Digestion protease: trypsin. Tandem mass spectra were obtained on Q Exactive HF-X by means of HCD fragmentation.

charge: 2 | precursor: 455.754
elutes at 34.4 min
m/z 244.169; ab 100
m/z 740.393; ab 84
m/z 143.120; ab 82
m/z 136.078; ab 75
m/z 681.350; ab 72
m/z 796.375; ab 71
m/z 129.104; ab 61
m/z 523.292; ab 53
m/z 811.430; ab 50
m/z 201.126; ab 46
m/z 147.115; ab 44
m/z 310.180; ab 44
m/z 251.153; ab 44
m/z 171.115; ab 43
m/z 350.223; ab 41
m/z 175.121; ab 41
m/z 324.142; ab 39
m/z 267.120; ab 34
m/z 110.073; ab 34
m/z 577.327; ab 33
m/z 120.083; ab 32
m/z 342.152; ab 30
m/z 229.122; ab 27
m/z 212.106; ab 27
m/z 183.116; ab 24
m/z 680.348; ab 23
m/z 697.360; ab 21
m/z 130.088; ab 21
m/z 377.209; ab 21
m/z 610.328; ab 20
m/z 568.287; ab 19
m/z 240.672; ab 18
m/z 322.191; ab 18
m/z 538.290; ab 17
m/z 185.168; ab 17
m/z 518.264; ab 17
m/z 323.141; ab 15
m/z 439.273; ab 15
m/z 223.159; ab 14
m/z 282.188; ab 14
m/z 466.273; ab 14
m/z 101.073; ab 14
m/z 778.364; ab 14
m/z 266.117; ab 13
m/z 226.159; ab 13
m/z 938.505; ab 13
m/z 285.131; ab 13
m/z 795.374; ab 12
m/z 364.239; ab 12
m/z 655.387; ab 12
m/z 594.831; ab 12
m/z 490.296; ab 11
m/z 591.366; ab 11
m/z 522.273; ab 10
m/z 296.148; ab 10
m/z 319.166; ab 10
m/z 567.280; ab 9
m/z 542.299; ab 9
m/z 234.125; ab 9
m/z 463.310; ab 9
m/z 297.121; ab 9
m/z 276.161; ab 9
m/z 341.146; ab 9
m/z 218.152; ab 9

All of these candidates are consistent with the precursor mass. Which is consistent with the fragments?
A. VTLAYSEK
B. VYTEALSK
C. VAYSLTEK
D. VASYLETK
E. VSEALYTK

Candidate C: VAYSLTEK.

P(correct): 99%
Marked peaks: 147.115 is y1+; 276.161 is y2+; 377.209 is y3+; 490.296 is y4+; 577.327 is y5+; 740.393 is y6+; 811.430 is y7+; 171.115 is b2+; 129.104 is y1-H2O+; 130.088 is y1-NH3+; 143.120 is a2+; 136.078 is imm Y